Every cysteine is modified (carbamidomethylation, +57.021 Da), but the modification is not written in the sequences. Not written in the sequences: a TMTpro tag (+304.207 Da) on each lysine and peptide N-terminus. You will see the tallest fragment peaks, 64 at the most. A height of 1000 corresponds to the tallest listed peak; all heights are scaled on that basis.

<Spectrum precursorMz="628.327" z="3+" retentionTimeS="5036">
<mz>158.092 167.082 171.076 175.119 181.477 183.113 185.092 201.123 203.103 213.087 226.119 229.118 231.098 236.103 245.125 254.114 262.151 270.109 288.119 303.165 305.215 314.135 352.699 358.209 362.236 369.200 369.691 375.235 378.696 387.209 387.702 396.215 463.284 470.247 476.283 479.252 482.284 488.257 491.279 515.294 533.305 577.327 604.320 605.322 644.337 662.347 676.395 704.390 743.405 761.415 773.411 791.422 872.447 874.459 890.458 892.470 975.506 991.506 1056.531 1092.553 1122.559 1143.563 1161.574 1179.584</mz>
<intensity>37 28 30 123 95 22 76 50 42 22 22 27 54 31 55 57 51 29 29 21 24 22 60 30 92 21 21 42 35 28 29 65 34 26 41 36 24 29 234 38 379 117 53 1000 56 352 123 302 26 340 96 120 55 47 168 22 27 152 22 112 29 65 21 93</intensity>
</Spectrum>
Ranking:
1. GENVSTTEVEGTLSR, probability 99%
Matched intensity: 85%
Cleavages seen: 14 of 14
Order not fixed by the main ion series: none
Peak annotations:
b3 605.32
y5 533.31
y6 662.35
y7 761.42
b4 704.39
b2 491.28
y8 890.46
y9 991.51
a4 676.40
y1 175.12
b5 791.42
a3 577.33
y10 1092.55
b5-H2O 773.41
y11 1179.58
b1 362.24
internal TT-H2O 185.09
y6-H2O 644.34
y2-NH3 245.13
y8-H2O 872.45
internal TE 231.10
y2 262.15
internal LS 201.12
b6-H2O 874.46
y3 375.24
internal TT 203.10
y4 476.28
y5-H2O 515.29
y1-NH3 158.09
a2 463.28
y3-NH3 358.21
internal EGT 288.12
b8 1122.56
internal EGT-H2O 270.11
internal EV 229.12
b7-H2O 975.51
y7-H2O 743.41
whole tag 305.22
b6 892.47
internal LS-H2O 183.11
internal TE-H2O 213.09
y11-H2O 1161.57

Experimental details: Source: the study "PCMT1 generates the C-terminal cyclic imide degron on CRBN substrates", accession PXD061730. The study's record names Homo sapiens and Mus musculus. Sample details: run type: fraction series; material: hippocampus; tmt channels: wild type and Crbn knockout mice (4 each); fraction: 7. Proteolysis was carried out with trypsin. These are HCD spectra acquired on Orbitrap Eclipse.